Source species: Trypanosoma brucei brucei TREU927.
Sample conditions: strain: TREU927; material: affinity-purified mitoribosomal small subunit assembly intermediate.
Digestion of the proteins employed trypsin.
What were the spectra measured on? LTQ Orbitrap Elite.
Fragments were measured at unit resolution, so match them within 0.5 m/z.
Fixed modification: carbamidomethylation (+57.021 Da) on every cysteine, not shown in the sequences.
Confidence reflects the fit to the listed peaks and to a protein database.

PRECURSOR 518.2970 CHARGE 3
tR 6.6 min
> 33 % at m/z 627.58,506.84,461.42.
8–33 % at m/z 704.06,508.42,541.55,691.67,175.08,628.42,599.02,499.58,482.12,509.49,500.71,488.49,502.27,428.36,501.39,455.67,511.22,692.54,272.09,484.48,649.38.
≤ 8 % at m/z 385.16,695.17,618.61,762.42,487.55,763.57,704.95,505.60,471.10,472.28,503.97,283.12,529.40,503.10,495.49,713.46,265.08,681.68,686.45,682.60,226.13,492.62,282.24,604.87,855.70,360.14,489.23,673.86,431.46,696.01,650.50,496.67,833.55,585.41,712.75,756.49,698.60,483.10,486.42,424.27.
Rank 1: GNKGDIIVARPSPTK
Estimated probability: 99%
Formula: C67H117N21O21
Calculated monoisotopic mass: 1551.8733 Da
Precursor error: -2.6 ppm
Cleavages seen: 11 of 14
Protein match: Pseudouridylate synthase RPUSD4, mitochondrial (Tb09.160.2000, Q38FJ3)
Residues: 268-282
Taxon: Trypanosoma brucei
Precursor neutral mass: 1551.869 Da
Peak labels:
m/z 627.58: y12++
m/z 461.42: y13+++
m/z 704.06: b14++
m/z 541.55: y10++
m/z 691.67: y13++
m/z 599.02: y11++
m/z 499.58: y14+++
m/z 428.36: y8++
m/z 511.22: y5-H2O
m/z 272.09: a3
m/z 283.12: b3-NH3
m/z 529.40: y5
m/z 604.87: b12++
m/z 585.41: b6
m/z 756.49: y7